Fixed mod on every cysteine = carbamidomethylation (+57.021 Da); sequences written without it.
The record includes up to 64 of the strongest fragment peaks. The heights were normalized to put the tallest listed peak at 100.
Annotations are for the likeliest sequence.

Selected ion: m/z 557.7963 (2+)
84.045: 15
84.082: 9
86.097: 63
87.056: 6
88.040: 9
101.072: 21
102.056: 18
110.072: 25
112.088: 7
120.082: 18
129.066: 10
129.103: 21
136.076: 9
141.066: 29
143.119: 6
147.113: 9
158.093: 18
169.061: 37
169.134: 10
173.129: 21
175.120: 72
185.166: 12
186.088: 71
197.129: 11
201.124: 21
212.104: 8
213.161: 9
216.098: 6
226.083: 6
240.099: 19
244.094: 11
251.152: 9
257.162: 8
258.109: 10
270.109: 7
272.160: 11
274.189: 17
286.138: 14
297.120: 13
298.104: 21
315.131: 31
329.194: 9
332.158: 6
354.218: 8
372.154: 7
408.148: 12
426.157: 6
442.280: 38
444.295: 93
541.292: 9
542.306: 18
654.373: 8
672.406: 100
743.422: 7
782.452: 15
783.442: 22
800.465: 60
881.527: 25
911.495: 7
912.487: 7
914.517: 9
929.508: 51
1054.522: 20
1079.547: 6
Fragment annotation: 672.406 y6; 444.295 y4; 175.120 y1; 186.088 b2; 86.097 imm(L/I); 800.465 y7; 929.508 y8; 169.061 b2-NH3; 315.131 b3; 783.442 y7-NH3; 298.104 b3-NH3; 101.072 imm(Q); 240.099 internal EQ-H2O; 158.093 a2; 102.056 imm(E); 274.189 y2; 782.452 y7-H2O; 84.045 imm(E-H2O); 297.120 b3-H2O; 185.166 internal LV-CO; 244.094 internal NE; 258.109 internal EQ; 88.040 imm(D); 213.161 internal LV; 257.162 y2-NH3; 912.487 y8-NH3; 112.088 imm(R-NH3); 911.495 y8-H2O; 372.154 internal NEQ; 87.056 imm(N); 226.083 internal NE-H2O; 216.098 internal NE-CO
First choice: ANEQLDGLVR - 0.99
Elemental formula: C46H79N15O17
Precursor error: +0.2 ppm
Backbone bonds with an ion: 6 of 9
From protein: Inosamine-phosphate amidinotransferase 1 (strB1, A0ABY3ZDF8)
Protein positions: 64-73
Taxon: Streptomyces rimosus
Residues whose order the peaks leave open: A1-N2, L5-D6, G7-L8

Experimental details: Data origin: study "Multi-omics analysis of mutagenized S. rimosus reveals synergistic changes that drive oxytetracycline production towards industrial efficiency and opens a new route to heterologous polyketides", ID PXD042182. organism=Streptomyces rimosus subsp. rimosus. Sample conditions: material: cells. Peptides were produced with trypsin as the protease. The peptides were measured on Q Exactive HF. Fragment m/z values are singly charged equivalents where a charge could be assigned, and as recorded otherwise.